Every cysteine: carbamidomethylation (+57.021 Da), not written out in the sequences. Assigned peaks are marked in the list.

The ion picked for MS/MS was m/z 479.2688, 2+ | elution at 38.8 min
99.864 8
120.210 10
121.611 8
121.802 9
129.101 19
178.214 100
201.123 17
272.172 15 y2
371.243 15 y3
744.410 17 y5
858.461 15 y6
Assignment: VNMK(+114.04)VPR
Estimated confidence: 99%
Alternative assignments: none
Modifications: a diglycine remnant of ubiquitin on K4
Share of listed intensity explained: 27%
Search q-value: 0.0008
Species: Homo sapiens
Precursor neutral mass: 956.523 Da
Residues the ladder does not order: M3-K4, P6-R7

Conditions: Source organism: Homo sapiens. Sample conditions: strain: HEK293T; material: cells; extract: K-ε-GG ubiquitin remnant peptide enrichment. Proteolysis: trypsin. How were the spectra acquired? On Orbitrap Fusion Lumos, using HCD.